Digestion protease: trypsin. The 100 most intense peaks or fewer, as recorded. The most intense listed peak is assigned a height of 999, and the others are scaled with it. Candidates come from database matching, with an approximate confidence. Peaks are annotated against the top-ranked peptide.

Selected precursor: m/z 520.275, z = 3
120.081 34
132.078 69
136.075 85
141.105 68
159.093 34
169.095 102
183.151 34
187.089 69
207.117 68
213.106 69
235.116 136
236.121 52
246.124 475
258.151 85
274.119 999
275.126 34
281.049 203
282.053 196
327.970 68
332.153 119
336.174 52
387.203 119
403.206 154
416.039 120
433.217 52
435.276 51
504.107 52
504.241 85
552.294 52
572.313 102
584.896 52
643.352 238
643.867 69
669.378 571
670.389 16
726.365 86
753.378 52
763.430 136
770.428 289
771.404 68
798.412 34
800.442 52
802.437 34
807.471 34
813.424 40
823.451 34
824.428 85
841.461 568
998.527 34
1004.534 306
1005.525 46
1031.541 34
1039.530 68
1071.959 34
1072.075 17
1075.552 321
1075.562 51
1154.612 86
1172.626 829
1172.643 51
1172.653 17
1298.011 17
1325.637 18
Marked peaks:
b2	274.119
y10	1172.626
y5	669.378
y7	841.461
a2	246.124
y8	1004.534
y6	770.428
y11 2+	643.352
internal PH	235.116
b3	387.203
internal PA	169.095
y10-H2O	1154.612
imm Y	136.075
internal PAYAT	504.241
y7-NH3	824.428
internal PA-CO	141.105
internal PH iso1	236.121
y3	435.276
y9	1075.562
y8 iso1	1005.525
imm F	120.081
imm W	159.093
y7-H2O	823.451
b2 iso1	275.126
y5 iso1	670.389
Candidate peptides:
1. SWLPAYATPHFIR (0.99)
Calculated mass: 1557.8092 Da | Bonds covered: 8 of 12 | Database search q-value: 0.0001 | Measured neutral mass: 1557.803 Da | Order taken from the database: S1-W2, P9-H10, F11-R13